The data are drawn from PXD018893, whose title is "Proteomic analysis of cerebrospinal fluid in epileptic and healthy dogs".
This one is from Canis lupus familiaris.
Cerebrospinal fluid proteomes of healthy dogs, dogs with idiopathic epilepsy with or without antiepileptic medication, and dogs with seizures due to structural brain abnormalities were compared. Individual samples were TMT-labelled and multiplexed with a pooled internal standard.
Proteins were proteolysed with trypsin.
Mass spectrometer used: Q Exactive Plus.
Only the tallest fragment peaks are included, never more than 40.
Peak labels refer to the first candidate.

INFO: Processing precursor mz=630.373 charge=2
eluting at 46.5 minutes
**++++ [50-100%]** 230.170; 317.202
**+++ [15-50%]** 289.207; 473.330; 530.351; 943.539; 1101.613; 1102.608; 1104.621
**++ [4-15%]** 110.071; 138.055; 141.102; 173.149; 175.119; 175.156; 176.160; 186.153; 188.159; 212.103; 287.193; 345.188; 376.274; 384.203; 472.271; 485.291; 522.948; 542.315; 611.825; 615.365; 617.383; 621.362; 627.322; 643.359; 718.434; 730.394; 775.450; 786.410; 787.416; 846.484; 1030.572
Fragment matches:
376.274 y(1) +K(tmt)
473.330 y(2) +P
530.351 y(3) +G
617.383 y(4) +S
718.434 y(5) +T
775.450 y(6) +G
846.484 y(7) +A
943.539 y(8) +P
472.271 y(8)^2
317.202 b(1) +(tmt)-S
485.291 b(3) +PA
542.315 b(4) +G
643.359 b(5) +T
730.394 b(6) +S
787.416 b(7) +G
289.207 a(1)
615.365 a(5)
621.362 prec-H2O^2
230.170 tag ion
Candidates:
1) (tmt)-SPAGTSGPK(tmt), very strong
PTMs: a TMT 6/10/11-plex tag on the N-terminus and a TMT 6/10/11-plex tag on K9
Theoretical neutral mass: 1258.7287 Da
Backbone bonds with an ion: 8 of 8
Source protein: Transthyretin (TTR, A0A8C0YWX6)
Position in protein: 21-29
Organism: Canis lupus
Measured neutral mass: 1258.731 Da
Specificity: one end was not made by the enzyme